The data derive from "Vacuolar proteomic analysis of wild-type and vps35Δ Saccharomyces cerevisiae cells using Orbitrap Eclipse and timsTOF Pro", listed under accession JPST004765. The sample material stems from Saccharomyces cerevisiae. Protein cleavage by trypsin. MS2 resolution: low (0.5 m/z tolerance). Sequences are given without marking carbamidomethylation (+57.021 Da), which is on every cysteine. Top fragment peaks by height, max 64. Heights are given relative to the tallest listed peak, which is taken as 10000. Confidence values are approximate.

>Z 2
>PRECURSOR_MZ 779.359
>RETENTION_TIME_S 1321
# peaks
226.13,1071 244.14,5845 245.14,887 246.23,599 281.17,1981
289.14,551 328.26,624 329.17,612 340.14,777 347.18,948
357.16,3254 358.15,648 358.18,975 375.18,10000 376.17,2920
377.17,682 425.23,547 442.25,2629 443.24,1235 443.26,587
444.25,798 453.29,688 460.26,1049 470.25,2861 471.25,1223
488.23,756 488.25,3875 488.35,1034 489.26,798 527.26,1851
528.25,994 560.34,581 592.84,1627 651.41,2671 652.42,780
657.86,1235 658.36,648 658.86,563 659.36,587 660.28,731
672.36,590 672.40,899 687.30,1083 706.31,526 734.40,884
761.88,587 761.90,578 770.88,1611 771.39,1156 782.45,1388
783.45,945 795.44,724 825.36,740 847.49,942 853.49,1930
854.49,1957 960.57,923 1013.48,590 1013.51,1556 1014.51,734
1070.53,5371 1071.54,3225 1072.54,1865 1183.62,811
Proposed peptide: ENMIGCAMYELVK, firm
Share of listed intensity explained: 55% | Bond coverage: 8 of 12 | Protein: V-type proton ATPase catalytic subunit A (VMA1, P17255) | Protein's organism: Saccharomyces cerevisiae | Measured neutral mass: 1556.703 Da | Peptide ends: one end was not made by the enzyme
Labelled peaks: {"246.23": "y2", "651.41": "y5", "782.45": "y6", "853.49": "y7", "1013.51": "y8", "1070.53": "y9", "1183.62": "y10", "657.86": "y11(2+)", "244.14": "b2", "375.18": "b3", "488.23": "b4", "226.13": "b2-18", "357.16": "b3-18", "470.25": "b4-18", "527.26": "b5-18", "687.30": "b6-18", "347.18": "a3", "460.26": "a4", "376.17": "b3 M+1", "652.42": "y5 M+1", "1014.51": "y8 M+1", "1071.54": "y9 M+1"}